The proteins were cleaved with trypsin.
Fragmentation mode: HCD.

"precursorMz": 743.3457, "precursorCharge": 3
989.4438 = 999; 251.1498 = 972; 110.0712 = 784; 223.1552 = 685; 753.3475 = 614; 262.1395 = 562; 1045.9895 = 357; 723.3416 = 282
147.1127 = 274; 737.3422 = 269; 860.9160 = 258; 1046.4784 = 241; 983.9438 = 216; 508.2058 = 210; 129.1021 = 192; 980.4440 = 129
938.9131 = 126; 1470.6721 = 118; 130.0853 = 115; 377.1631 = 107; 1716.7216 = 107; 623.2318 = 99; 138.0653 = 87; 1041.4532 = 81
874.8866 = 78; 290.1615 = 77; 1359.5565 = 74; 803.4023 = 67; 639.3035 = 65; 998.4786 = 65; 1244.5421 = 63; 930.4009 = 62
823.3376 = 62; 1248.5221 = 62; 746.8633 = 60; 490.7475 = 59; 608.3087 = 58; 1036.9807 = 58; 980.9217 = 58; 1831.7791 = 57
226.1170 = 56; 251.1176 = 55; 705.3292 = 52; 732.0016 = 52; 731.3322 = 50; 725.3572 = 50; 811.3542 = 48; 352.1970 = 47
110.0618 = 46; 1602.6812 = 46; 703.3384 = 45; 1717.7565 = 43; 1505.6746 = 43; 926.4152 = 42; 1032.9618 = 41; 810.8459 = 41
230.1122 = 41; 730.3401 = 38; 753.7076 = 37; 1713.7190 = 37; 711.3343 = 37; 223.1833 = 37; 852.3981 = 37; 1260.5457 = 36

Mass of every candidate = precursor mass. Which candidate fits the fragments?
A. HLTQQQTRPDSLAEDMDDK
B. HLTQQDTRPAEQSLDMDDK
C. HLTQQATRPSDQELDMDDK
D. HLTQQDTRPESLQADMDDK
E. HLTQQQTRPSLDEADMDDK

The answer is B. The b and y ions that match come to 17 for A, 26 for B, 18 for C, 22 for D and 17 for E.

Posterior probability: 0.99
Marked peaks:
147.1127: y1+
262.1395: y2+
377.1631: y3+
508.2058: y4+
623.2318: y5+
823.3376: y7+
1248.5221: y11+
1505.6746: y13+
753.3475: y13++
810.8459: y14++
874.8866: y15++
938.9131: y16++
989.4438: y17++
1045.9895: y18++
251.1498: b2+
352.1970: b3+
608.3087: b5+
723.3416: b6+
490.7475: b8++
639.3035: b11++
703.3384: b12++
746.8633: b13++
803.4023: b14++
860.9160: b15++
983.9438: b17++
1041.4532: b18++
129.1021: y1-H2O+
130.0853: y1-NH3+
1602.6812: y14-H2O+
930.4009: y16-NH3++
980.4440: y17-H2O++
980.9217: y17-NH3++
1036.9807: y18-H2O++
705.3292: b6-H2O+
852.3981: b15-NH3++
1032.9618: b18-NH3++
223.1552: a2+
737.3422: precursor-H2O+++
230.1122: internal-TQ
110.0712: immonium H
811.3542: y14++ isotope